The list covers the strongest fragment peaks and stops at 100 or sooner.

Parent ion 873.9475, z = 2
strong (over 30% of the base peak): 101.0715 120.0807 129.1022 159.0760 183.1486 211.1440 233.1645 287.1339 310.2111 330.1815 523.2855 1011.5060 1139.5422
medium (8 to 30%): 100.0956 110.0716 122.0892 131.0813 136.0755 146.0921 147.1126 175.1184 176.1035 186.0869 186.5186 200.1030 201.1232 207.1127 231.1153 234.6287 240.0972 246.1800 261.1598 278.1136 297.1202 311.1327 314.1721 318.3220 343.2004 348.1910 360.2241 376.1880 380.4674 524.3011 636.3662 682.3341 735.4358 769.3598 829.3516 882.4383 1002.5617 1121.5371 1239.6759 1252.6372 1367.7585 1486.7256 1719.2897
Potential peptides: {"FISFLQELSC[+57.0215]FVTR": "99%"}
Molecular formula: C81H123N19O22S | Mass error: -0.4 ppm | Intensity explained: 37% | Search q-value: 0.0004 | Protein's organism: Homo sapiens | Neutral mass: 1745.880 Da | Stretches of unproven order: F1-I2, C10-T13
Ions assigned: 101.07 is Imm-Q; 120.08 is Imm-F; 175.12 is y1; 233.16 is a2; 261.16 is b2; 330.18 is b3-H2O; 348.19 is b3; 682.33 is y5; 769.36 is y6; 882.44 is y7; 1011.51 is y8; 1121.54 is y9-H2O; 1139.54 is y9; 1252.64 is y10; 1486.73 is y12

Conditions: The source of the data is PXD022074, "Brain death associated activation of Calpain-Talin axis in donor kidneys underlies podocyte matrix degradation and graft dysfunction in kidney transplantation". Sample source (organism): Homo sapiens. Recorded for this sample: run type: fraction series; material: kidney cortex biopsy, pooled; fraction: gel slice 06. Proteins were proteolysed with trypsin. Data acquired on Q Exactive HF.